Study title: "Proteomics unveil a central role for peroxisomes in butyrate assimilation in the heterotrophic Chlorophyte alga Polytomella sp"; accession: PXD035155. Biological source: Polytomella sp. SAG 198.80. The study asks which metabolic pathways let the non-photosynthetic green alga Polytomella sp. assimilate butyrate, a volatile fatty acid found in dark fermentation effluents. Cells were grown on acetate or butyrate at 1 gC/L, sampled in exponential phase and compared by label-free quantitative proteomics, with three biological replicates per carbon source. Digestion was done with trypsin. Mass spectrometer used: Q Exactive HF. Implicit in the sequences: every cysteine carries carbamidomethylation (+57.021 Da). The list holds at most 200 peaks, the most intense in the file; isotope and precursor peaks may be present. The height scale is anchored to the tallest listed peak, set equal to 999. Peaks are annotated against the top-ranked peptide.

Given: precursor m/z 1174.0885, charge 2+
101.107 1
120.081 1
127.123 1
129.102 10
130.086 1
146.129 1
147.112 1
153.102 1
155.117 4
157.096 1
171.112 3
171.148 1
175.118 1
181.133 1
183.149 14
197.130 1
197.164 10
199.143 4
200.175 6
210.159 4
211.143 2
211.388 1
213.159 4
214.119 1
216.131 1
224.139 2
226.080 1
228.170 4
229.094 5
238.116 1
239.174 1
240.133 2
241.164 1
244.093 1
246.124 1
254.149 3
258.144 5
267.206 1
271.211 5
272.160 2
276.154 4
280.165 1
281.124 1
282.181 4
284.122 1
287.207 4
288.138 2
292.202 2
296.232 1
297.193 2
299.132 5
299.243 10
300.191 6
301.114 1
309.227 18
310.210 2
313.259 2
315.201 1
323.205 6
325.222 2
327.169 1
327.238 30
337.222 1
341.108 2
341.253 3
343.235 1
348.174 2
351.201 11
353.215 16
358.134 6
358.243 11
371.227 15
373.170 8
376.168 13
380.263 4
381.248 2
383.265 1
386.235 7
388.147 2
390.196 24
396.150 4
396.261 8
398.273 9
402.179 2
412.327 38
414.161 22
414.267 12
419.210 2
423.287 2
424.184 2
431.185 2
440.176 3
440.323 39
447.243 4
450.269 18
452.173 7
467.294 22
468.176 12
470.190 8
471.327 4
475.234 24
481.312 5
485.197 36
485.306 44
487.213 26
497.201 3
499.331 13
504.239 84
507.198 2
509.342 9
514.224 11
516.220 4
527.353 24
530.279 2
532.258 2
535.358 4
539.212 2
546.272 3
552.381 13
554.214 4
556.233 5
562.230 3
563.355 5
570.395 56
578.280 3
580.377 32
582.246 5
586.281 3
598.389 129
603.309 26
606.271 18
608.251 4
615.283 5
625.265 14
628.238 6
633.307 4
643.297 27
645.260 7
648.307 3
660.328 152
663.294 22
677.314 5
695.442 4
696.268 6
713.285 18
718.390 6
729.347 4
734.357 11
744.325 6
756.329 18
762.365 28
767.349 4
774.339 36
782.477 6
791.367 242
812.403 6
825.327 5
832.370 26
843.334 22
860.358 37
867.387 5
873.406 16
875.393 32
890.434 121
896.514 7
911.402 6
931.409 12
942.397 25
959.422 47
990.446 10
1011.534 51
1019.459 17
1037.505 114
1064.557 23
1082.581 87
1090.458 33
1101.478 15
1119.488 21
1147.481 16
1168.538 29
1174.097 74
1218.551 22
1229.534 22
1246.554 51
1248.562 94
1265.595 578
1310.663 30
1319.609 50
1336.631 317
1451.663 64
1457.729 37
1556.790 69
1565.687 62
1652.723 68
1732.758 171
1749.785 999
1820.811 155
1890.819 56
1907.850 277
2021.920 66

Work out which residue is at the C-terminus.
Lysine (K)

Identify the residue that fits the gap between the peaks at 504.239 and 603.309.
The residue matching the gap of 99.070 is valine (V), residue mass 99.068.

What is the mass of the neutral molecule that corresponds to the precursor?
M = (m/z − 1.00728) × 2 = 2346.162 Da.

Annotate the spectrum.
147.112,y1+
276.154,y2+
390.196,y3+
504.239,y4+
603.309,y5+
660.328,y6+
791.367,y7+
890.434,y8+
1037.505,y9+
1168.538,y10+
1265.595,y11+
633.307,y11++
1336.631,y12+
1451.663,y13+
1565.687,y14+
1652.723,y15+
1749.785,y16+
875.393,y16++
1820.811,y17+
1907.850,y18+
228.170,b2+
327.238,b3+
440.323,b4+
527.353,b5+
598.389,b6+
695.442,b7+
782.477,b8+
896.514,b9+
1011.534,b10+
1082.581,b11+
1310.663,b13+
1457.729,b14+
1556.790,b15+
129.102,y1-H2O+
130.086,y1-NH3+
258.144,y2-H2O+
373.170,y3-NH3+
487.213,y4-NH3+
586.281,y5-NH3+
643.297,y6-NH3+
774.339,y7-NH3+
873.406,y8-NH3+
1248.562,y11-NH3+
1319.609,y12-NH3+
1732.758,y16-NH3+
1890.819,y18-NH3+
210.159,b2-H2O+
211.143,b2-NH3+
309.227,b3-H2O+
310.210,b3-NH3+
423.287,b4-NH3+
509.342,b5-H2O+
580.377,b6-H2O+
1064.557,b11-H2O+
101.107,a1+
200.175,a2+
299.243,a3+
412.327,a4+
570.395,a6+
157.096,internal-GV
171.148,internal-VV-CO
199.143,internal-VV
213.159,internal-VI
214.119,internal-VN
226.080,internal-NE-H2O
229.094,internal-NN
244.093,internal-NE
254.149,internal-ISA-H2O
272.160,internal-ISA
281.124,internal-PSN-H2O
282.181,internal-VIS-H2O
284.122,internal-DAP
288.138,internal-VMG
299.132,internal-PSN
300.191,internal-VIS
301.114,internal-NDA
358.134,internal-NNE
371.227,internal-VISA
376.168,internal-PMF
388.147,internal-SNDA
402.179,internal-MGVN
414.161,internal-PSND
475.234,internal-PMFV
485.197,internal-PSNDA
582.246,internal-PSNDAP
606.271,internal-PMFVM
663.294,internal-PMFVMG
120.081,imm(F)

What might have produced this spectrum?
KVVISAPSNDAPMFVMGVNNEK (confidence 99%)

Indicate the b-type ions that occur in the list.
b2, b3, b4, b5, b6, b7, b8, b9, b10, b11, b13, b14 and b15.

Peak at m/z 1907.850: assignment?
m/z 1907.850 corresponds to y18+, i.e. the last 18 residues (SAPSNDAPMFVMGVNNEK), charge 1+.

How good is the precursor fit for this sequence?
That is an error of -3.7 ppm, since the calculated m/z is 1174.0929.

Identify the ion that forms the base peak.
The peak at m/z 1749.785 is assigned to y16+, which represents the last 16 residues (PSNDAPMFVMGVNNEK), charge 1+.